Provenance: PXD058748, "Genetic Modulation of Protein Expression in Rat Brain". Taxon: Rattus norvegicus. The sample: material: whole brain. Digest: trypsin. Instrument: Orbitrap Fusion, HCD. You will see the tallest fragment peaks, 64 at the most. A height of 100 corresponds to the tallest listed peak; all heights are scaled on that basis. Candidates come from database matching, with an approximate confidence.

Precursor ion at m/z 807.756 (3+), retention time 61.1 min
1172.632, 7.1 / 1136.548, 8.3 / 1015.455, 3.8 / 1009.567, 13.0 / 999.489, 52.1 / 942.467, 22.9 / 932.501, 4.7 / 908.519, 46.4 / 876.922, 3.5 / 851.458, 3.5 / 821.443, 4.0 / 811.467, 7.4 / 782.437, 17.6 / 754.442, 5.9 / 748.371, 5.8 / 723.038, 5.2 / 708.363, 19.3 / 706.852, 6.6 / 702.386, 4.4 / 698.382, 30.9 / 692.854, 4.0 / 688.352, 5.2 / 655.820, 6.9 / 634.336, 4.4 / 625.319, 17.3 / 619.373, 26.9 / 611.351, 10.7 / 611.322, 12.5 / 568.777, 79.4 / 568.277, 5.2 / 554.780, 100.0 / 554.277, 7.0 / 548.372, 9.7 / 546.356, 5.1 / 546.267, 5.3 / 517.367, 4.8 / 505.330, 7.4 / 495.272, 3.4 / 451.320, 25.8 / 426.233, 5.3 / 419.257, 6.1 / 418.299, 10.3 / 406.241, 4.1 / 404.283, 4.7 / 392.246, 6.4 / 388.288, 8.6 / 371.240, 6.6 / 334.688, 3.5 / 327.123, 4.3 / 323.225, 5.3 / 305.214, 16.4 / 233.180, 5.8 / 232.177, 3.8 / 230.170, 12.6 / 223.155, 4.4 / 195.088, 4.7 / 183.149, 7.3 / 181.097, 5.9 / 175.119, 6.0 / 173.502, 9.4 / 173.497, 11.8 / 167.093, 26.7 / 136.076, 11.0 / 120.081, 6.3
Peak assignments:
ion	m/z
y_1	451.320
y_2	611.351
y_3	698.382
y_4	811.467
y_4++	406.241
y_5	908.519
y_6	1009.567
y_7	1172.632
b_1	392.246
b_2	505.330
b_3	619.373
b_4	782.437
b_5	942.467
b_6	999.489
b_7	1136.548
b_7++	568.777
b_8++	625.319
b_9++	706.852
b_10-H2O++	748.371
a_4	754.442
internal GH-CO	167.093
internal GH	195.088
imm(Y)	136.076
intact tag	305.214
Likeliest peptide: (tmtpro)-SLNYC(cam)GHIYTPISC(cam)K(tmtpro) (very high, 99%)
Formula: C95[13C]14H171N23[15N]4O30S2
Calculated mass: 2420.2478 Da
Bond coverage: 14 of 14
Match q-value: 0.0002
Organism: Rattus norvegicus
Order not fixed by the main ion series: none